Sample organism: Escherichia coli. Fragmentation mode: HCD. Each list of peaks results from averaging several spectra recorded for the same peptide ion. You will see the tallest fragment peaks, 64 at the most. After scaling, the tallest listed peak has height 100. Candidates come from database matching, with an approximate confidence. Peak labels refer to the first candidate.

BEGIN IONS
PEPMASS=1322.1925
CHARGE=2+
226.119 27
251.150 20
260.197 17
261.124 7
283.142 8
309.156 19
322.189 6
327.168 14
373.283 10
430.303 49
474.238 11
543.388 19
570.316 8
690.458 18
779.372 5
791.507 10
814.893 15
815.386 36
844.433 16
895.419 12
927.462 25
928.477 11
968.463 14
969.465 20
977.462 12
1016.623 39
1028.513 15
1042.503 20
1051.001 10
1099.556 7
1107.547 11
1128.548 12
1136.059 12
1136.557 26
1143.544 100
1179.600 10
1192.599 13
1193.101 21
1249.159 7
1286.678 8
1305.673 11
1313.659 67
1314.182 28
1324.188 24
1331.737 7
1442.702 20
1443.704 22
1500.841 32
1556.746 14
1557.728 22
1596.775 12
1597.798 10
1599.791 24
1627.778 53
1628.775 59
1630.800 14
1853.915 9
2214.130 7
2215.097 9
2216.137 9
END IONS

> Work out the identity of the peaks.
{"internal PQ": 226.12, "b2": 251.15, "y2": 260.20, "internal NAP": 283.14, "internal PQT-H2O": 309.16, "internal PQT": 327.17, "y3": 373.28, "y4": 430.30, "internal PQTF": 474.24, "y5": 543.39, "b4": 570.32, "y6": 690.46, "y7": 791.51, "b7": 927.46, "b7 13C": 928.48, "b17-H2O^2": 968.46, "b17^2": 977.46, "y9": 1016.62, "b8": 1028.51, "b18-NH3^2": 1042.50, "b18^2": 1051.00, "b19^2": 1107.55, "b20^2": 1136.06, "b20^2 13C": 1136.56, "b9": 1143.54, "b21^2": 1192.60, "b21^2 13C": 1193.10, "b22^2": 1249.16, "b11": 1313.66, "b12": 1442.70, "b12 13C": 1443.70, "y14": 1500.84, "b13": 1556.75, "b13 13C": 1557.73, "a14": 1599.79, "b14": 1627.78, "b14 13C": 1628.78, "b19": 2214.13}

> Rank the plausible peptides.
IHYREDITDGLENAPQTFIGLLK [99%]